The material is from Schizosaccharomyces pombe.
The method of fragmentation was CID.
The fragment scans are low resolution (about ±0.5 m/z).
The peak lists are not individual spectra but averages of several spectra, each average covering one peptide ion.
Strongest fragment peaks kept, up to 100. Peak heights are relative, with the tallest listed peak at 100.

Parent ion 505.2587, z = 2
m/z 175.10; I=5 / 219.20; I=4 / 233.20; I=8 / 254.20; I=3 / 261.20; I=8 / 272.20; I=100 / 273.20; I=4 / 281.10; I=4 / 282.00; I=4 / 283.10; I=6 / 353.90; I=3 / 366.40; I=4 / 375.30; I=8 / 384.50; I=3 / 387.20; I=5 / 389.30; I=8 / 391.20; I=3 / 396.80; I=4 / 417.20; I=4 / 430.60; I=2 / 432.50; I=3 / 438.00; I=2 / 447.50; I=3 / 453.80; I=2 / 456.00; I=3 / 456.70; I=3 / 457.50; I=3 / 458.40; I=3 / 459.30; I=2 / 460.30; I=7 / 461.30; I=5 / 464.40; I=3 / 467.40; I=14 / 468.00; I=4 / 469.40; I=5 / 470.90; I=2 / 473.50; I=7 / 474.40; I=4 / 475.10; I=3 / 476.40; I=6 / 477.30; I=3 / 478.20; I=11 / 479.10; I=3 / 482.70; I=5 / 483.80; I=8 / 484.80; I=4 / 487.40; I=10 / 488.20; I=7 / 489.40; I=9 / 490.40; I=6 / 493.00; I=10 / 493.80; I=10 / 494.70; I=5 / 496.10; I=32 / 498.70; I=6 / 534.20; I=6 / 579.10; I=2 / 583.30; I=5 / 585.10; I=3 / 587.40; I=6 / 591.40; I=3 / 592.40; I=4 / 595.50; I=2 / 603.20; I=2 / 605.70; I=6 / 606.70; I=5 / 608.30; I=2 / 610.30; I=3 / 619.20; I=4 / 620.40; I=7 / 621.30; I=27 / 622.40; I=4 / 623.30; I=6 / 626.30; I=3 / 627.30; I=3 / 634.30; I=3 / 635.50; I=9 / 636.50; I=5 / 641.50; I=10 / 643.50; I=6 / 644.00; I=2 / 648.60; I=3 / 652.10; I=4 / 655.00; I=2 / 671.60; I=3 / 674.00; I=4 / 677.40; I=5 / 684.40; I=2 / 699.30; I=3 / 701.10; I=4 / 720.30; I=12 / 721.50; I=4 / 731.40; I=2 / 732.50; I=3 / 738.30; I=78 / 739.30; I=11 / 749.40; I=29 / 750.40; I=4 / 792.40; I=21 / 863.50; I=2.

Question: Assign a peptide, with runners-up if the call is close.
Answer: FLQSFDPR (high)

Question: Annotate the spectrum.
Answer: y2 (272.20), b6 (738.30), parent-H2O²⁺ (496.10), y6 (749.40), y5 (621.30), b6-H2O (720.30), b6 M+1 (739.30), b3 (389.30), b2 (261.20), a2 (233.20), b5 (623.30), y3 (387.20), y1 (175.10), y5 M+1 (622.40), y6 M+1 (750.40), y2-H2O (254.20), y6-H2O (731.40)